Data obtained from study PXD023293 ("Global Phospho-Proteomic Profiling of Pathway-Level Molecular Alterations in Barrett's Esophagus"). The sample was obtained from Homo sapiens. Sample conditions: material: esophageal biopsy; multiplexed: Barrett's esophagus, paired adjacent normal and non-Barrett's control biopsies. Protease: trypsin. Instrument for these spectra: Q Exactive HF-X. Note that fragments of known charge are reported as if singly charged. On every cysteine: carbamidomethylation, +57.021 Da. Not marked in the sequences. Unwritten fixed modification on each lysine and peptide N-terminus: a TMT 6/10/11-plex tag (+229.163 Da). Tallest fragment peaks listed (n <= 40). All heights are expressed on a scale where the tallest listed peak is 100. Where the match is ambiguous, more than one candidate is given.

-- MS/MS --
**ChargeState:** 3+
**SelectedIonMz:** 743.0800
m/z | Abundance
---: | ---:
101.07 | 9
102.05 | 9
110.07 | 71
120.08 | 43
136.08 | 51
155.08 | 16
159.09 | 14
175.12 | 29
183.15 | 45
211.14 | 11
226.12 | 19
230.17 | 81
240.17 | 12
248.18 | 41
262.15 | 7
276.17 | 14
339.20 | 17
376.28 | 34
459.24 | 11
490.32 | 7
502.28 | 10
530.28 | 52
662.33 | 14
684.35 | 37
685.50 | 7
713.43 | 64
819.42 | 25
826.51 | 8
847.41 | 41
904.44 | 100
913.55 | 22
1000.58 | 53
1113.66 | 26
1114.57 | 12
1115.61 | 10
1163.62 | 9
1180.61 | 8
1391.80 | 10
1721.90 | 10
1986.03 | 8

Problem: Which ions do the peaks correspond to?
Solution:
b7	904.44
whole tag	230.17
y6	713.43
y9	1000.58
b3	530.28
immonium Y	136.08
int PI-CO	183.15
b6	847.41
b5	684.35
y1	175.12
y10	1113.66
a6	819.42
y8	913.55
int PQ	226.12
int LPQ	339.20
int PG	155.08
b9	1114.57
int PI	211.14
b2	459.24
a3	502.28
b15-H2O	1721.90
immonium Q	101.07
y7	826.51
y2	262.15

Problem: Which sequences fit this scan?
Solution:
  DNAPGYGPIISSLPQLLSR [confident, 99%]

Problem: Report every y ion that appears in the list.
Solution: y1, y2, y6, y7, y8, y9 and y10.

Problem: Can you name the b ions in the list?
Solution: b2, b3, b5, b6, b7 and b9.